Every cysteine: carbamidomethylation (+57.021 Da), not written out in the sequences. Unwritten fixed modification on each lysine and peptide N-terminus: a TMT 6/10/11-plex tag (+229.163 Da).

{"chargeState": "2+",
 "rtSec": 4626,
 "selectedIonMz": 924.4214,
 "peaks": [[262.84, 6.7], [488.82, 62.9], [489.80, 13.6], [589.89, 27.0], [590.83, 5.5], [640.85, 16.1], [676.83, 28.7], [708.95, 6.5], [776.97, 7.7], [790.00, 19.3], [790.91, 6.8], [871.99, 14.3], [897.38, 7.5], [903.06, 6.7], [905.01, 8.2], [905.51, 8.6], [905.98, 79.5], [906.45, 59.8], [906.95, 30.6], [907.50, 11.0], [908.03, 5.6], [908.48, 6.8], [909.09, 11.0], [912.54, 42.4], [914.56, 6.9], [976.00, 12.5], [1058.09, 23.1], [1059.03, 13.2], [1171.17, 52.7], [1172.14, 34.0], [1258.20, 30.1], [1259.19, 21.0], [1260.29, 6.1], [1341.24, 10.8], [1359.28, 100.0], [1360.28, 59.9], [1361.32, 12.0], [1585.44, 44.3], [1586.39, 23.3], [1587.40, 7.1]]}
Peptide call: NDYSYWLSTPEPM(ox)
How sure: 80%
Competing matches: NDYSYWLSTPEP(ox)M, probability 15%
Precursor neutral mass: 1846.828 Da
Assigned peaks for the first candidate: {"262.84": "y2", "488.82": "y4", "489.80": "y4 M+1", "589.89": "y5", "590.83": "y5 M+1", "676.83": "y6", "708.95": "b4", "790.00": "y7", "790.91": "y7 M+1", "871.99": "b5", "976.00": "y8", "1058.09": "b6", "1059.03": "b6 M+1", "1171.17": "b7", "1172.14": "b7 M+1", "1258.20": "b8", "1259.19": "b8 M+1", "1341.24": "b9-H2O", "1359.28": "b9", "1360.28": "b9 M+1", "1585.44": "b11", "1586.39": "b11 M+1"}

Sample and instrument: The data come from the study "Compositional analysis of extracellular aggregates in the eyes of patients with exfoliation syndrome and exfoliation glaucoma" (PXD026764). Sample origin: Homo sapiens. Lens capsule and aqueous humor from cataract surgery patients with exfoliation syndrome or exfoliation glaucoma were compared with cataract controls using TMT proteomics. The aim was to define the composition of exfoliation material and find biomarkers. Experimental condition: material: lens capsule; fraction: 21% acetonitrile elution step. The protein sample was treated with trypsin for digestion. MS/MS on Orbitrap Fusion, fragmentation by CID. The fragment scans are low resolution (about ±0.5 m/z).